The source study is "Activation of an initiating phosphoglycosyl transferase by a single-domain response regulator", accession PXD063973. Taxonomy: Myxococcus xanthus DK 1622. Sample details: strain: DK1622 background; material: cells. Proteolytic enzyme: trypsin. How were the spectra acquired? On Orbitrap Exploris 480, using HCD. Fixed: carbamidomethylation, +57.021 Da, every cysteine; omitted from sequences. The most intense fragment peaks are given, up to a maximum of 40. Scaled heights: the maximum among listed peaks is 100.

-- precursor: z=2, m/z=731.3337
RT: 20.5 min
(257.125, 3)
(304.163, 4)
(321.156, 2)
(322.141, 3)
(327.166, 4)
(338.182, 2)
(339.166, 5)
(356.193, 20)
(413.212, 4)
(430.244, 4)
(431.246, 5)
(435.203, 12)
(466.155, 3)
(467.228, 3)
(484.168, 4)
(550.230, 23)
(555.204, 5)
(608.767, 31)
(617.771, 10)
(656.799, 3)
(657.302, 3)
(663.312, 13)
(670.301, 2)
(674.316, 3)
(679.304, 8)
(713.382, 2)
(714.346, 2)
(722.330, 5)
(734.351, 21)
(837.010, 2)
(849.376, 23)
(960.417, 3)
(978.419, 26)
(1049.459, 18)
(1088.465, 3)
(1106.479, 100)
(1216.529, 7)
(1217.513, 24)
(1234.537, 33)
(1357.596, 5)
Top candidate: NLQGAEDAIDMER
Probability correct: 0.99
Calculated mass: 1460.6566 Da
Precursor mass error: -2.5 ppm
Intensity explained: 87%
Source protein: Immunity MXAN-0049 protein domain-containing protein (MXAN_0046, Q1DG94)
Species: Myxococcus xanthus
Neutral mass: 1460.653 Da
Stretches of unproven order: E12-R13
Peak assignments: 257.13 [int(QGA)], 304.16 [y2], 338.18 [b3-18], 339.17 [b3-17], 356.19 [b3], 413.21 [b4], 435.20 [y3], 467.23 [b5-17], 550.23 [y4], 608.77 [y11-18(2+)], 617.77 [y11(2+)], 663.31 [y5], 674.32 [y12(2+)], 722.33 [prec-18(2+)], 734.35 [y6], 849.38 [y7], 960.42 [y8-18], 978.42 [y8], 1049.46 [y9], 1088.47 [y10-18], 1106.48 [y10], 1216.53 [y11-18], 1217.51 [y11-17], 1234.54 [y11]